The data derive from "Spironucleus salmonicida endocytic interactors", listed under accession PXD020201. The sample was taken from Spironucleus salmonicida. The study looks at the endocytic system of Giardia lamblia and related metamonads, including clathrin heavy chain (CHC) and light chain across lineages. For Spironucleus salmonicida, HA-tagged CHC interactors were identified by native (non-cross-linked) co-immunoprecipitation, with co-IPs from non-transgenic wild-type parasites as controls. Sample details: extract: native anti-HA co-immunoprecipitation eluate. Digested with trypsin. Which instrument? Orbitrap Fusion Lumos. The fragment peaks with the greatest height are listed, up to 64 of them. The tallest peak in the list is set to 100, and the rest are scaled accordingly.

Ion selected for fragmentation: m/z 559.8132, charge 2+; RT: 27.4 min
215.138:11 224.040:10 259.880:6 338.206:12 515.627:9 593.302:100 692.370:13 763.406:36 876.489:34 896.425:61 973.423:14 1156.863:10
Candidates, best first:
1) EILGIPAYSR [90%]
Error: -1.2 ppm
Explained intensity: 61%
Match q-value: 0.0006
Protein match: Dynein heavy chain (SS50377_11591, V6LUK7)
Location: 304-313
Order not shown by the fragments: E1-I2, G4-I5, P6-R10
Fragment ions:
a2 215.138
b3-H2O 338.206
y5 593.302
y7 763.406
y8 876.489